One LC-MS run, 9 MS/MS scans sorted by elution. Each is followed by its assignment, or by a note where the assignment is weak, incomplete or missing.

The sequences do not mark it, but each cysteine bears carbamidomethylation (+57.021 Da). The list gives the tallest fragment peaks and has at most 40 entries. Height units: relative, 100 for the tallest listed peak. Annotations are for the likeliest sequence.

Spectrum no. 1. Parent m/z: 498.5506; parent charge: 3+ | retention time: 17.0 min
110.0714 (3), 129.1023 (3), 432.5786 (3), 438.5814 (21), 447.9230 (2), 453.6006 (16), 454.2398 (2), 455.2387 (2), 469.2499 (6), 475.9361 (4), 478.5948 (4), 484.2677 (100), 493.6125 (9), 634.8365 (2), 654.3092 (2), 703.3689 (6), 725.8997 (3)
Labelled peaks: none made
Assignment: no confident match

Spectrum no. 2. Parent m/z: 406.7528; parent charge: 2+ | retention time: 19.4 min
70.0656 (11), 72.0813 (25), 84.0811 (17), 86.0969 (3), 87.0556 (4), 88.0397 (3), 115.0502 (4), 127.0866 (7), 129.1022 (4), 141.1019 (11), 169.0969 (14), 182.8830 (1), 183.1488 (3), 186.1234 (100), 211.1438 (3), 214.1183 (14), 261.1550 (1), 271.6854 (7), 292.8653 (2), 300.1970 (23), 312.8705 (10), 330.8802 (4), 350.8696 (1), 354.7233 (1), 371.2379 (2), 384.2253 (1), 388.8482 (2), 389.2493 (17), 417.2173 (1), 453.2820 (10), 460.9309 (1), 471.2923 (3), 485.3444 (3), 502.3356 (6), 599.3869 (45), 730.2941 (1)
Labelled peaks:
485.3444	y4
271.6854	y5++ +G
599.3869	y6 +G
300.1970	y6++
214.1183	b2 +NV
129.1022	y1-H2O
87.0556	a1
186.1234	a2
115.0502	int. GG
183.1488	int. PL-CO
211.1438	int. PL
70.0656	immonium P
72.0813	immonium V
84.0811	immonium K-NH3
86.0969	immonium L/I
Assignment: NVGGPLKK
Match confidence: 0.35
Competing matches: -

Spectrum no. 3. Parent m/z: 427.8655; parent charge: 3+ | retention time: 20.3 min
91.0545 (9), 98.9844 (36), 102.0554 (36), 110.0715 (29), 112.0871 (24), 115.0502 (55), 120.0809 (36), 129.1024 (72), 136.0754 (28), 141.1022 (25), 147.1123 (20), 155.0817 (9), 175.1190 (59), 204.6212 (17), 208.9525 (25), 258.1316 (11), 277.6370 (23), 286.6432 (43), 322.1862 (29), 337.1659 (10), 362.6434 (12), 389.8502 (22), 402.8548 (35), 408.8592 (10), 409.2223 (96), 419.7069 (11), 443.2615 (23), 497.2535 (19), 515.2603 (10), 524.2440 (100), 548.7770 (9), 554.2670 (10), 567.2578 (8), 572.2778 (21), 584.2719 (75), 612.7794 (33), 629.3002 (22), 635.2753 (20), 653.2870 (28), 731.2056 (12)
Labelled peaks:
175.1190	y1 +R
322.1862	y2 +F
409.2223	y3 +S
524.2440	y4 +D
653.2870	y5 +E
629.3002	b4
635.2753	y5-H2O
102.0554	immonium E
112.0871	immonium R-NH3
120.0809	immonium F
Assignment: RK[GG]DDEDSFR
Match confidence: 0.95
Competing matches: -
Modified residues: a diglycine remnant of ubiquitin on K2

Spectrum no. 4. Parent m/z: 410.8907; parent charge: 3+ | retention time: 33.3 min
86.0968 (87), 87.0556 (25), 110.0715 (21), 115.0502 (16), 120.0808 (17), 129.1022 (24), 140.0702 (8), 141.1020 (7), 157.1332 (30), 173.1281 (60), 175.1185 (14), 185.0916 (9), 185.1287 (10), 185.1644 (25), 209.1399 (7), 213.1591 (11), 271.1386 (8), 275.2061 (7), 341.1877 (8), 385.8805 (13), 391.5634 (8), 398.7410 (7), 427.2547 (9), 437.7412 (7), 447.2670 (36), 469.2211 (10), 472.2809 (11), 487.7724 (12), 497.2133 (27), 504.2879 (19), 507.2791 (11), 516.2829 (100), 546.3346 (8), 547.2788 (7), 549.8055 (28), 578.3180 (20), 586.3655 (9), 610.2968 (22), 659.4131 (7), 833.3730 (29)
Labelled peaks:
175.1185	y1 +R
504.2879	y3 +SK[GG]
427.2547	y6++ +HLV
497.2133	b4-H2O
610.2968	b5-H2O
86.0968	immonium L/I
110.0715	immonium H
120.0808	immonium F
Assignment: ETFHLVSK[GG]R
Match confidence: 0.45
Competing matches: -

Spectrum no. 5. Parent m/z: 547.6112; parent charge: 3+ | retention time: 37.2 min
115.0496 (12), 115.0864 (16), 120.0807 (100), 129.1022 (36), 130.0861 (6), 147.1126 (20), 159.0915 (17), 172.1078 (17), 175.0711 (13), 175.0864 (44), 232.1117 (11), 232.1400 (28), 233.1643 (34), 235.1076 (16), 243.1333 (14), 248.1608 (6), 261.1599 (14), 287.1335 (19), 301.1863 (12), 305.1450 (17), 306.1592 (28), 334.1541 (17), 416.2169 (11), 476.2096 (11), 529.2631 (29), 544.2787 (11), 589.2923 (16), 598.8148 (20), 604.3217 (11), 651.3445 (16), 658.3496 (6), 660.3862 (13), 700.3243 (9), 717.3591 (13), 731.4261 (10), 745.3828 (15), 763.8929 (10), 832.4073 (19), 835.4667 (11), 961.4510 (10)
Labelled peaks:
147.1126	y1 +K
248.1608	y2 +T
660.3862	y6
731.4261	y7 +A
598.8148	y11++
129.1022	y1-H2O
130.0861	y1-NH3
175.0711	a2
Assignment: DSK[GG]AHEQALADLTK
Match confidence: 0.85
Competing matches: -
Modified residues: a diglycine remnant of ubiquitin on K3

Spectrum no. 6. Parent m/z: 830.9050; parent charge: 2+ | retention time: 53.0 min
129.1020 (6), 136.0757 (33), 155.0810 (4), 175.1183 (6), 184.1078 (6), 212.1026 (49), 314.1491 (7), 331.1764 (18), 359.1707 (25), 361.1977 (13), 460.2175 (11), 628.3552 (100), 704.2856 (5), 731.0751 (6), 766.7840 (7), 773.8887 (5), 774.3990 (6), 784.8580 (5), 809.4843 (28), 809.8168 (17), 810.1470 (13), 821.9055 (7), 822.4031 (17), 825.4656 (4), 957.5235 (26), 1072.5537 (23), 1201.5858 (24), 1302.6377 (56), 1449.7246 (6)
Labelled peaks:
175.1183	y1 +R
1201.5858	y9
1302.6377	y10 +T
359.1707	b3 +CVV
460.2175	b4 +T
331.1764	a3
821.9055	parent-H2O++
822.4031	parent-NH3++
Assignment: CVVTDSSK[GG]ARMHR
Match confidence: 0.25
Competing matches: -

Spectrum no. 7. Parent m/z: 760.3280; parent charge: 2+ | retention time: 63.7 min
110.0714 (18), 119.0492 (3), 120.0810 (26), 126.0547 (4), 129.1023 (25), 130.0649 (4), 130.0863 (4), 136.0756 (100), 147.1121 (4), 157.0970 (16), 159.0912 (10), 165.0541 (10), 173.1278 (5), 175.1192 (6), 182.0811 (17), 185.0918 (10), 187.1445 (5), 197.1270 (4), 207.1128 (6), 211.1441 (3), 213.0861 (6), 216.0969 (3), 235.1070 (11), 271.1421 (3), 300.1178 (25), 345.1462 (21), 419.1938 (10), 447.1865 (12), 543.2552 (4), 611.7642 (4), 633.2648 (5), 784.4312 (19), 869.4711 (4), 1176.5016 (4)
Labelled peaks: none made
Assignment: unknown

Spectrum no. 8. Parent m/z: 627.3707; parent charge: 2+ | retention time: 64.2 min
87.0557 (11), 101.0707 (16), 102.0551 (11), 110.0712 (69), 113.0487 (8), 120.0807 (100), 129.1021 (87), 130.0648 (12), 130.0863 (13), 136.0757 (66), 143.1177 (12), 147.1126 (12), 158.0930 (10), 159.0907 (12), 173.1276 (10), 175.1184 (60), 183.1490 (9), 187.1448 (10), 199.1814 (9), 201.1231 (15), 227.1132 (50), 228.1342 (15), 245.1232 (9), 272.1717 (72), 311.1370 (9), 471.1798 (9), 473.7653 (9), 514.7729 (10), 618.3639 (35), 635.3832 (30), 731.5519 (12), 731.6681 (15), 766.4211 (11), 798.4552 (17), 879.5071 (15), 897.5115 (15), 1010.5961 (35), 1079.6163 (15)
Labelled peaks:
175.1184	y1 +R
635.3832	y5
798.4552	y6 +Y
897.5115	y7 +V
1010.5961	y8 +I
766.4211	b6
879.5071	b7 +I
1079.6163	b9 +LS
158.0930	y1-NH3
245.1232	y2-NH3
227.1132	b2-NH3
618.3639	parent-H2O++
173.1276	int. LS-CO
201.1231	int. LS
311.1370	int. YF
120.0807	immonium F
136.0757	immonium Y
Assignment: SRIVYFILSR
Match confidence: 0.98
Competing matches: -
Modified residues: none

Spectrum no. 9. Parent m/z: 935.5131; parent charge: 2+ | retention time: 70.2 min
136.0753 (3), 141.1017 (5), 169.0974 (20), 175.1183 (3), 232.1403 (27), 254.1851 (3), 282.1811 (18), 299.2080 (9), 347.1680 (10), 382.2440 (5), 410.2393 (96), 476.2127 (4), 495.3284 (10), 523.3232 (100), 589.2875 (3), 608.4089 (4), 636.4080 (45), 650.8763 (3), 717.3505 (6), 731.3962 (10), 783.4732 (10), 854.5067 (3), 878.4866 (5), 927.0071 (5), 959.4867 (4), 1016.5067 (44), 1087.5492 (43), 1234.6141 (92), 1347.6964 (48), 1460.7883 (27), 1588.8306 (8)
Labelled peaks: none made
Assignment: no confident match

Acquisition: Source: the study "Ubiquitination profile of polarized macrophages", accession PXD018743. Taxon: Mus musculus. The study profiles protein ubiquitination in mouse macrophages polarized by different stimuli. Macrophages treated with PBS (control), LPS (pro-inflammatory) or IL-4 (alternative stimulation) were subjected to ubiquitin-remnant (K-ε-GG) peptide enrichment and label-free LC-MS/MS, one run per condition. Urea lysis, DTT reduction, iodoacetamide alkylation, trypsin digestion, C18 desalting, K-ε-GG antibody enrichment (PTMScan); nanoLC on 30 cm C18 column, Q Exactive Plus data-dependent top 10, positive mode. Experimental condition: material: macrophages; treatment: lipopolysaccharide; extract: K-ε-GG ubiquitin remnant peptide enrichment. Enzyme: trypsin. Fragmented using HCD.